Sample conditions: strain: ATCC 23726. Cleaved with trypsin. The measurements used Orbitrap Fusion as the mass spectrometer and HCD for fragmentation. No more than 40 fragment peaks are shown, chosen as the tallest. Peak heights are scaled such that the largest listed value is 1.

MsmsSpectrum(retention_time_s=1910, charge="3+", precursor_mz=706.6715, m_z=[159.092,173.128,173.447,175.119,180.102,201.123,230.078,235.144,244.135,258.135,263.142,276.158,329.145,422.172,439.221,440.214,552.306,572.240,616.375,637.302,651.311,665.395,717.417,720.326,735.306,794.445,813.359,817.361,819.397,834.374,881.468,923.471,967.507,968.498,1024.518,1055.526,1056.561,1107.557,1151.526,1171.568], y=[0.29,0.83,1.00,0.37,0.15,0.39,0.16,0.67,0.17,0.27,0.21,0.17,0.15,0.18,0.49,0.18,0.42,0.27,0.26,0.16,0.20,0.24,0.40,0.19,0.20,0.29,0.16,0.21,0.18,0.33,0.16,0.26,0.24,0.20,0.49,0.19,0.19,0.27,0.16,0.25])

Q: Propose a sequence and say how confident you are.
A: VYNEDNVLM[Oxidation]TEEILYEK
Estimated confidence: 0.99

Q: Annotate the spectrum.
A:
- y2, 276.158
- y3, 439.221
- y4, 552.306
- y5, 665.395
- y6, 794.445
- y7, 923.471
- y8, 1024.518
- y9, 1171.568
- b2, 263.142
- b6, 735.306
- b7, 834.374
- b7-NH3, 817.361
- a2, 235.144

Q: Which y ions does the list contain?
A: y2, y3, y4, y5, y6, y7, y8 and y9.

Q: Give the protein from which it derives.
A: MORN repeat protein (HMPREF0397_0213, D5RAH8), residues 237 to 253.

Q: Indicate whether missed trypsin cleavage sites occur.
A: Count: 0.

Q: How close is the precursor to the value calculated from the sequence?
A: theoretical_mz=706.6698; error=+2.5 ppm.